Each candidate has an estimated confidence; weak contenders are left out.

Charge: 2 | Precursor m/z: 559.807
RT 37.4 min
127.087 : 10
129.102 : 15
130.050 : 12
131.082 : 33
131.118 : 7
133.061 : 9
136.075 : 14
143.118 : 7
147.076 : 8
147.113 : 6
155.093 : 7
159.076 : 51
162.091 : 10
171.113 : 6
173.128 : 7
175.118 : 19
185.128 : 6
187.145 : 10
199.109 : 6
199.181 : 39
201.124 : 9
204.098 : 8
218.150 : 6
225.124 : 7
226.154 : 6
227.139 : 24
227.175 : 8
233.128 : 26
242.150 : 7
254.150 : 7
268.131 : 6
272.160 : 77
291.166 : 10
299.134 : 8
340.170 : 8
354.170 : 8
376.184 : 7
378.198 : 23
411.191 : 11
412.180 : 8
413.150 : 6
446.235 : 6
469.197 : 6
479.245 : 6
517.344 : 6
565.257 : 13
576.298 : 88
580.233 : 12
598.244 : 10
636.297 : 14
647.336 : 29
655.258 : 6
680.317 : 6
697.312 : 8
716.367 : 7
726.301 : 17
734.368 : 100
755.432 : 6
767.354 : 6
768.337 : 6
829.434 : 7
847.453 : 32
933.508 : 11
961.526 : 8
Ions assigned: y1-H2O at 129.102; a2 at 131.082; y1 at 147.113; b2 at 159.076; PT-CO internal at 171.113; IS-CO internal at 173.128; AL internal at 185.128; PT internal at 199.109; LI-CO internal at 199.181; IS internal at 201.124; LI internal at 227.175; b3-H2O at 254.150; b3 at 272.160; y3 at 291.166; y4 at 378.198; y5 at 479.245; y6 at 576.298; y7 at 647.336; y8 at 734.368; y9-H2O at 829.434; y9 at 847.453
Leading candidate: SALISAPTSSGK (confidence 99%)
Mods: none; Formula: C47H83N13O18; Monoisotopic mass: 1117.5979 Da; Bond coverage: 9 of 11; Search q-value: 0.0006; Protein match: Uncharacterized protein (PTSG_02304, F2U1T7); Residues: 905-916; Organism: Salpingoeca rosetta; Residues whose order the peaks leave open: S1-A2, S10-G11

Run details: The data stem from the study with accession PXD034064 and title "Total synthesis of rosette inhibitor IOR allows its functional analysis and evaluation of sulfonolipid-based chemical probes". Digestion was done with trypsin.